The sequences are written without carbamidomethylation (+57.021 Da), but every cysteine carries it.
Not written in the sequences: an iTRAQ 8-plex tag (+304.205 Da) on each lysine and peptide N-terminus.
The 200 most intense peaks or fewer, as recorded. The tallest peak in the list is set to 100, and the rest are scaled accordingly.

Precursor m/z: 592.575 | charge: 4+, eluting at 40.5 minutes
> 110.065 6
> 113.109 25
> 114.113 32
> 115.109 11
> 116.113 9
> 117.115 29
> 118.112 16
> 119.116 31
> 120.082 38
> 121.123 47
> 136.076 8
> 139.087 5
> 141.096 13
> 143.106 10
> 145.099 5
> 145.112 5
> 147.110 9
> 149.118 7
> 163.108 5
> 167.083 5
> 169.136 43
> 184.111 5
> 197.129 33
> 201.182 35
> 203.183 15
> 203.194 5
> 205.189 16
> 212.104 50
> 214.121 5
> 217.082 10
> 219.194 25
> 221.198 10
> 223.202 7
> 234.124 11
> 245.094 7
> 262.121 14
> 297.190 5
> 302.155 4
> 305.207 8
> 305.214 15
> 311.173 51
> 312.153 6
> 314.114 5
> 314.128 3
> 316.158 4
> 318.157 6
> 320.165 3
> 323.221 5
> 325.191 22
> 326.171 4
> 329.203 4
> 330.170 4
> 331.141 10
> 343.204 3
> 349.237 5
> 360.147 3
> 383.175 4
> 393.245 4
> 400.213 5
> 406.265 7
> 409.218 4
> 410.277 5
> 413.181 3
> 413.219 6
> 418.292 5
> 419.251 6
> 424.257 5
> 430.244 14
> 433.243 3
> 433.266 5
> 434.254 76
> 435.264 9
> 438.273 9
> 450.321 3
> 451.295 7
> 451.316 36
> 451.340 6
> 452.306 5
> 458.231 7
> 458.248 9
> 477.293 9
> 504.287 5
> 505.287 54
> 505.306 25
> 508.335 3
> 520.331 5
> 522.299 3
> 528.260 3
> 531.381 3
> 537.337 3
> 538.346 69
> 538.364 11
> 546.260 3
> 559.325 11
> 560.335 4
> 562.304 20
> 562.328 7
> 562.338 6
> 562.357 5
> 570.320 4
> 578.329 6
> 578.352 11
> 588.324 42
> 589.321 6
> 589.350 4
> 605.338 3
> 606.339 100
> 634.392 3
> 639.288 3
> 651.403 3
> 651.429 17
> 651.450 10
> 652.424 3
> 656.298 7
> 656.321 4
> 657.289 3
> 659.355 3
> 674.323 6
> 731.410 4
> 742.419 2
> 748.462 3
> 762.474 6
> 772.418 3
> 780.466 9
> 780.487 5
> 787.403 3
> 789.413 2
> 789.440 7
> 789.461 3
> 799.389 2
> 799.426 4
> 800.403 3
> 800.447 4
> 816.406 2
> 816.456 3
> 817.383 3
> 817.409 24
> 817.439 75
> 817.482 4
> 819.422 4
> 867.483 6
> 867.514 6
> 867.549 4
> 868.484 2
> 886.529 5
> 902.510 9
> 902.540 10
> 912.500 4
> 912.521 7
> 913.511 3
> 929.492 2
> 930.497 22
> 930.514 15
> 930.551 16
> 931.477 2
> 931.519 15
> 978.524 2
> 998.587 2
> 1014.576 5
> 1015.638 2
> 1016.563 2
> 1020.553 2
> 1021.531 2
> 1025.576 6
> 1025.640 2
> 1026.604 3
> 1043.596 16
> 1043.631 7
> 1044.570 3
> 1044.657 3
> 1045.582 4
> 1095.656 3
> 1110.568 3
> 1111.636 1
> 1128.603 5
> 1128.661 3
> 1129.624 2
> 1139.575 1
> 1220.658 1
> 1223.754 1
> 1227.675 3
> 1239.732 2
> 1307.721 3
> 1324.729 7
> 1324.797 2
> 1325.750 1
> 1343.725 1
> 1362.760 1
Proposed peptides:
#1 EATPNLLPVNFSELSK 0.99
Modifications: only the fixed ones
Backbone bonds with an ion: 14 of 15
Residues the ladder does not order: P4-N5
Ions assigned: 451.316 y1, 538.346 y2, 651.429 y3, 780.487 y4, 867.514 y5, 1014.576 y6, 1128.603 y7, 1227.675 y8, 1324.729 y9, 434.254 b1, 505.287 b2, 606.339 b3, 817.439 b5, 930.514 b6, 1043.596 b7, 1239.732 b9, 520.331 y2-H2O, 634.392 y3-NH3, 762.474 y4-H2O, 605.338 y8-H2O++, 1307.721 y9-NH3, 799.426 b5-H2O, 800.403 b5-NH3, 912.500 b6-H2O, 1025.576 b7-H2O, 406.265 a1, 477.293 a2, 578.352 a3, 789.440 a5, 588.324 prec-NH3++++, 113.109 tag reporter, 114.113 tag reporter, 115.109 tag reporter, 116.113 tag reporter, 117.115 tag reporter, 118.112 tag reporter, 119.116 tag reporter, 913.511 b6-H2O iso1, 931.519 b6 iso1

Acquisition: Organism(s): Arachis hypogaea. Sample conditions: run type: fraction series; material: shell; extract: high-pH reversed-phase peptide fraction; itraq channels: mixed treatment conditions. Enzyme: trypsin. Note that the instrument was TripleTOF 5600.